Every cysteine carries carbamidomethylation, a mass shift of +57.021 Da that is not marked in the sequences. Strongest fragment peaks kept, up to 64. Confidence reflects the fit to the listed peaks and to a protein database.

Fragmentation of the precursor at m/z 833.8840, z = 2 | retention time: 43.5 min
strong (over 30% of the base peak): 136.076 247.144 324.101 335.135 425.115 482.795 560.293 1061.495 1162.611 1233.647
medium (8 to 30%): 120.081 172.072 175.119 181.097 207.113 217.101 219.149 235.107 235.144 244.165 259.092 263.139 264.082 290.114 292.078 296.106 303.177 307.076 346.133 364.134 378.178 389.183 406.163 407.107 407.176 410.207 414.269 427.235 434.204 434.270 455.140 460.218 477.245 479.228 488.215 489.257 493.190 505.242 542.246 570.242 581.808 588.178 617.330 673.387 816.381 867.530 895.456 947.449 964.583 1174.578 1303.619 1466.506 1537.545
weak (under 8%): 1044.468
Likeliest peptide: FSEEINNCIAWQR - 99%
Calculated mass: 1665.7569 Da | Backbone bonds with an ion: 9 of 12 | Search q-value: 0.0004 | Neutral mass: 1665.753 Da | Residues the ladder does not order: F1-S2, N7-I9
Identified fragments:
120.081 imm(F)
175.119 y1+
207.113 a2+
235.107 b2+
303.177 y2+
489.257 y3+
493.190 b4+
560.293 y4+
816.381 y6-NH3+
947.449 y7+
1044.468 y8-NH3+
1061.495 y8+
1174.578 y9+
1303.619 y10+

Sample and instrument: This sample is of Psylliodes chrysocephalus origin. The sample: material: whole body, adult females (pool of 4). Proteins were cut into peptides with trypsin. Spectra were acquired by HCD fragmentation; the instrument was Q Exactive.